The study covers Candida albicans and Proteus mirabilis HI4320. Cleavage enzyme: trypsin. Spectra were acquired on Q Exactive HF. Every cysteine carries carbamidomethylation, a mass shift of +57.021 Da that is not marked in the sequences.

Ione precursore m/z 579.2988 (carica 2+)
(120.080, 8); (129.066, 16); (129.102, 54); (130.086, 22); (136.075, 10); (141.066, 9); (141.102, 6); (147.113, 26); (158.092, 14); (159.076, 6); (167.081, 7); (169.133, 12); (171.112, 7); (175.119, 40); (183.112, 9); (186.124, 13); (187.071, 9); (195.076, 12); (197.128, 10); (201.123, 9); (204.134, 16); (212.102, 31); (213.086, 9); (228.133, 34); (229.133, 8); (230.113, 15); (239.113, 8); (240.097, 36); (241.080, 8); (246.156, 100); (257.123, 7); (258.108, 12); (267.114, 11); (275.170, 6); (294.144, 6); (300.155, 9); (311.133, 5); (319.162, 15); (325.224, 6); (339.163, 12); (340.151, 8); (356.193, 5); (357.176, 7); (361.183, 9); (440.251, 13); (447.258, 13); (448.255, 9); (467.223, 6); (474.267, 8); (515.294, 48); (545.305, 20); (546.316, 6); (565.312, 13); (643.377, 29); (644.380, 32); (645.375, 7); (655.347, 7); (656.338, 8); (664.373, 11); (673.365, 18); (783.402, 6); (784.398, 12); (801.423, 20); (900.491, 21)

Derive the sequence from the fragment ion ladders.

The precursor's neutral mass is 1156.583 Da, given m/z 579.2988 and charge 2+.

Stepping through the y ions from the C-terminus, beginning from water plus a proton (19.018):
y1 175.119: +156.101 = R
y2 246.156: +71.037 = A
y3 361.183: +115.027 = tentatively D
y4 474.267: +113.084 = L/I
y5 545.305: +71.038 = A
y6 673.365: +128.060 = Q
y7 801.423: +128.058 = Q
y8 900.491: +99.068 = V
Interval from the last y ion to the full peptide (MH+): 257.10 = tentatively A + W, or C(+57.02) + P, or E + Q, order unknown

For the b series, read from the N-terminus and start from a proton (1.007):
b2 258.108: +257.101 = tentatively A + W, or C(+57.02) + P, or E + Q, order unknown
b3 357.176: +99.068 = V

These steps get as far as [257.101 Da]VQQAL[115.027 Da]AR, leaving the gaps open. I and L are not distinguished.

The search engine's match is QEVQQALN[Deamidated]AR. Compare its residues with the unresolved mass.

257.101 = QE (calculated 257.101)
115.027 = N[Deamidated] (calculated 115.027)
The whole peptide comes to 1156.584 Da, against 1156.583 measured.

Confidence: secure, 99%
Fragment matches:
y1-NH3: 158.092
y1: 175.119
a2: 230.113
b2-H2O: 240.097
b2-NH3: 241.080
y2: 246.156
b2: 258.108
ALN[Deamidated] internal: 300.155
b3-H2O: 339.163
b3-NH3: 340.151
VQQ internal: 356.193
b3: 357.176
y3: 361.183
b4-H2O: 467.223
y4: 474.267
y5: 545.305
y6-NH3: 656.338
y6: 673.365
y7-NH3: 784.398
y7: 801.423
y8: 900.491